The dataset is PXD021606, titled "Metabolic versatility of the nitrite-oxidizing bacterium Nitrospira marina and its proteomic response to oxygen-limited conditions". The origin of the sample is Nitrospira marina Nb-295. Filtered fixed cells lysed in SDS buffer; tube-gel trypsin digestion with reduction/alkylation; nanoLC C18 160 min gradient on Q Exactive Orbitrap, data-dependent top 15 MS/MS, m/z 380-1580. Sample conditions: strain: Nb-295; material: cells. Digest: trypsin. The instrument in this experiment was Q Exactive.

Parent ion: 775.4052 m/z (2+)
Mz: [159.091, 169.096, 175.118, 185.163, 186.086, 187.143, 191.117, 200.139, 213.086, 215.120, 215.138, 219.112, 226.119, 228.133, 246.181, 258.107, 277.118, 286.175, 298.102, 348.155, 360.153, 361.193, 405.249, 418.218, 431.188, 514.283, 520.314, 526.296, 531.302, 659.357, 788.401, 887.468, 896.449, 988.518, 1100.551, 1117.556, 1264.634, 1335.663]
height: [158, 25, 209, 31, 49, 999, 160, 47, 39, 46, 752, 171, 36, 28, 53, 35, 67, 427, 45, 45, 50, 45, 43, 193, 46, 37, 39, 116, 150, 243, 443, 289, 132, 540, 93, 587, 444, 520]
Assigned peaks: 187.143 a2, 215.138 b2, 1117.556 y9, 988.518 y8, 1335.663 y11, 1264.634 y10, 788.401 y6, 286.175 b3, 887.468 y7, 659.357 y5, 175.118 y1, 418.218 y3, 219.112 int. AF, 191.117 int. AF-CO, 159.091 imm(W), 531.302 y4, 277.118 int. FE, 361.193 y2, 348.155 int. AFE, 258.107 int. EQ
Best hit: TLAFETVEQLGWR
Match confidence: 0.99
Modifications: none | Elemental formula: C71H108N18O21 | Precursor error: +1.4 ppm | Intensity explained: 87%